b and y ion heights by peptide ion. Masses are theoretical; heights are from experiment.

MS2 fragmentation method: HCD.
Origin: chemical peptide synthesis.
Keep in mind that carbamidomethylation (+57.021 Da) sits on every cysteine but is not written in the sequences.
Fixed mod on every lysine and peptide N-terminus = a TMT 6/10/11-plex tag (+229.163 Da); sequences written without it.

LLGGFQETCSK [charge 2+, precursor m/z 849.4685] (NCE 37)
[343.254, 100.0] "b1"
[376.276, 26.0] "y1"
[456.338, 42.0] "b2"
[463.308, 26.0] "y2"
[513.360, 22.0] "b3"
[570.381, 26.0] "b4"
[623.338, 25.0] "y3"
[717.450, 18.0] "b5"
[724.386, 33.0] "y4"
[845.508, 16.0] "b6"
[853.429, 18.0] "y5"
[974.551, 16.0] "b7"
[981.487, 11.0] "y6"
[1075.599, 6.0] "b8"
[1128.556, 6.0] "y7"
[1185.577, 8.0] "y8"
[1235.629, 3.0] "b9"
[1242.599, 21.0] "y9"
[1322.661, 2.0] "b10"
[1355.683, 15.0] "y10"

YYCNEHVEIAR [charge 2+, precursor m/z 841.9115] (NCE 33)
[175.119, 51.0] "y1"
[246.156, 12.0] "y2"
[359.240, 43.0] "y3"
[393.234, 57.0] "b1"
[488.283, 16.0] "y4"
[548.740, 70.0] "b6^2"
[556.297, 26.0] "b2"
[598.274, 35.0] "b7^2"
[645.798, 5.0] "y10^2"
[662.795, 100.0] "b8^2"
[716.328, 10.0] "b3"
[719.337, 29.0] "b9^2"
[724.410, 44.0] "y6"
[754.856, 13.0] "b10^2"
[830.370, 6.0] "b4"
[853.453, 10.0] "y7"
[959.413, 46.0] "b5"
[967.496, 11.0] "y8"
[1096.472, 22.0] "b6"
[1127.526, 25.0] "y9"
[1290.590, 38.0] "y10"
[1324.583, 18.0] "b8"
[1508.704, 10.0] "b10"

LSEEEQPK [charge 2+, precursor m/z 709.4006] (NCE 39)
[343.254, 31.0] "b1"
[376.276, 21.0] "y1"
[430.286, 15.0] "b2"
[473.328, 100.0] "y2"
[559.329, 20.0] "b3"
[601.387, 12.0] "y3"
[688.371, 24.0] "b4"
[730.430, 9.0] "y4"
[817.414, 29.0] "b5"
[859.472, 9.0] "y5"
[945.473, 37.0] "b6"
[1075.547, 12.0] "y7"

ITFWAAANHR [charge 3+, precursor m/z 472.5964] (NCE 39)
[156.593, 1.0] "y2^2"
[175.119, 39.0] "y1"
[213.614, 4.0] "y3^2"
[249.133, 7.0] "y4^2"
[284.651, 12.0] "y5^2"
[312.178, 14.0] "y2"
[320.170, 3.0] "y6^2"
[343.254, 39.0] "b1"
[426.221, 21.0] "y3"
[444.302, 100.0] "b2"
[497.258, 48.0] "y4"
[568.295, 84.0] "y5"
[591.370, 99.0] "b3"
[621.335, 1.0] "b9^2"
[639.332, 70.0] "y6"
[777.450, 21.0] "b4"
[825.411, 7.0] "y7"
[848.487, 8.0] "b5"
[919.524, 1.0] "b6"

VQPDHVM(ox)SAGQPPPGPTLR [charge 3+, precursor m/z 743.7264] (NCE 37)
[175.119, 7.0] "y1"
[320.692, 9.0] "y6^2"
[329.239, 9.0] "b1"
[369.219, 30.0] "y7^2"
[403.722, 100.0] "b5^2"
[417.745, 17.0] "y8^2"
[453.256, 30.0] "b6^2"
[457.297, 21.0] "b2"
[486.303, 3.0] "y4"
[526.773, 33.0] "b7^2"
[543.325, 5.0] "y5"
[570.289, 16.0] "b8^2"
[605.808, 6.0] "b9^2"
[634.319, 15.0] "b10^2"
[640.378, 26.0] "y6"
[669.377, 47.0] "b4"
[698.348, 13.0] "b11^2"
[737.430, 33.0] "y7"
[806.436, 25.0] "b5"
[834.483, 87.0] "y8"
[872.438, 2.0] "b15^2"
[905.504, 12.0] "b6"
[962.542, 3.0] "y9"
[1019.563, 17.0] "y10"
[1090.600, 5.0] "y11"
[1177.632, 11.0] "y12"

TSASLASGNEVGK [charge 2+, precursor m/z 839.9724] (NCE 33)
[331.218, 47.0] "b1"
[376.276, 46.0] "y1"
[418.250, 43.0] "b2"
[433.297, 100.0] "y2"
[489.287, 51.0] "b3"
[532.366, 53.0] "y3"
[576.319, 62.0] "b4"
[661.408, 33.0] "y4"
[689.403, 63.0] "b5"
[760.440, 70.0] "b6"
[775.451, 13.0] "y5"
[832.473, 56.0] "y6"
[847.472, 32.0] "b7"
[904.494, 11.0] "b8"
[919.505, 70.0] "y7"
[990.542, 65.0] "y8"
[1018.537, 13.0] "b9"
[1103.626, 25.0] "y9"
[1147.579, 42.0] "b10"
[1190.658, 26.0] "y10"
[1246.648, 26.0] "b11"
[1261.695, 11.0] "y11"
[1303.669, 7.0] "b12"
[1348.727, 22.0] "y12"